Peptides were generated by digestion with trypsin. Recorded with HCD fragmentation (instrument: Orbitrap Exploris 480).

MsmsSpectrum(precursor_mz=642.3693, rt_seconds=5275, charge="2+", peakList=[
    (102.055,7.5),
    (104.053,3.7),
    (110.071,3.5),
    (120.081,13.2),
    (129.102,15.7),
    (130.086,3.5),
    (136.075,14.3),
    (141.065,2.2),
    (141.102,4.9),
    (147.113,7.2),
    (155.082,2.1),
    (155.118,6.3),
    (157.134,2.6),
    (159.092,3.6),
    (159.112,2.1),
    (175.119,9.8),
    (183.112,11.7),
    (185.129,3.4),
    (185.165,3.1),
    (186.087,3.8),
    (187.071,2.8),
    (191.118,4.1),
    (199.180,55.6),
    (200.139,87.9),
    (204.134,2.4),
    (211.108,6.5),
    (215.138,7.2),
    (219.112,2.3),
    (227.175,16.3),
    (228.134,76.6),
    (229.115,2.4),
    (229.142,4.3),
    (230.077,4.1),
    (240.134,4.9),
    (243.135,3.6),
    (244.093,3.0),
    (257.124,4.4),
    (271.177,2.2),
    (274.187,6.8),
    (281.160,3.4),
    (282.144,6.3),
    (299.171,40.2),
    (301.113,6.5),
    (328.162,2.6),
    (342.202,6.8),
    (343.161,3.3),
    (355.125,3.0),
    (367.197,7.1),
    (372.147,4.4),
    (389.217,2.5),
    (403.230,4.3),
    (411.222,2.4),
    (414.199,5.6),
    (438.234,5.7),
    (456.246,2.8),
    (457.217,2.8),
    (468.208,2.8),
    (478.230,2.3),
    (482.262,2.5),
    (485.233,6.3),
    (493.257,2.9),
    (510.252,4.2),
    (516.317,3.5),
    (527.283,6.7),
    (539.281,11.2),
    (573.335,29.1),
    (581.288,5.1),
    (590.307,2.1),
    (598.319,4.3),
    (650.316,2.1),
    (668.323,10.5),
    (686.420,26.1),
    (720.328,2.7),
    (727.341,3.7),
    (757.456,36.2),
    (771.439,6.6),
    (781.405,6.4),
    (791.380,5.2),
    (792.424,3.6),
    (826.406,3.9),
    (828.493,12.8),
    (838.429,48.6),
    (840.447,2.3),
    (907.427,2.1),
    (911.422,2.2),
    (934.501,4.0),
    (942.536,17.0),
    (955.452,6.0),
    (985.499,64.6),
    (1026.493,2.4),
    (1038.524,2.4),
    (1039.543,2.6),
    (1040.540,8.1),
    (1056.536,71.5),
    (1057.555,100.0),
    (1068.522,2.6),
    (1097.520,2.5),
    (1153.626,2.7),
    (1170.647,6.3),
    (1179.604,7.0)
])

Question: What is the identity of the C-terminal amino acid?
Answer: Arginine (R).

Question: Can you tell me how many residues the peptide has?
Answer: A total of 12 residues.

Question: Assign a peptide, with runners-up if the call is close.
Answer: IIDNAALGLEVR, probability 0.99

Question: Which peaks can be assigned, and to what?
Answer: 102.055 is immonium E, 175.119 is y1, 199.180 is a2, 227.175 is b2, 257.124 is NAA internal, 274.187 is y2, 301.113 is DNA internal, 342.202 is b3, 343.161 is IDN internal, 403.230 is y3, 414.199 is IDNA internal, 438.234 is b4-H2O, 456.246 is b4, 510.252 is b5-NH3, 516.317 is y4, 527.283 is b5, 573.335 is y5, 581.288 is b6-NH3, 598.319 is b6, 686.420 is y6, 757.456 is y7, 828.493 is y8, 942.536 is y9, 1040.540 is y10-NH3, 1057.555 is y10, 1153.626 is y11-NH3, 1170.647 is y11
Probable co-eluting peptide: NLAFGLETAGYK [z=2] - 147.113 is y1, 228.134 is b2, 299.171 is b3, 367.197 is y3, 539.281 is y5, 668.323 is y6, 781.405 is y7, 838.429 is y8, 985.499 is y9, 1056.536 is y10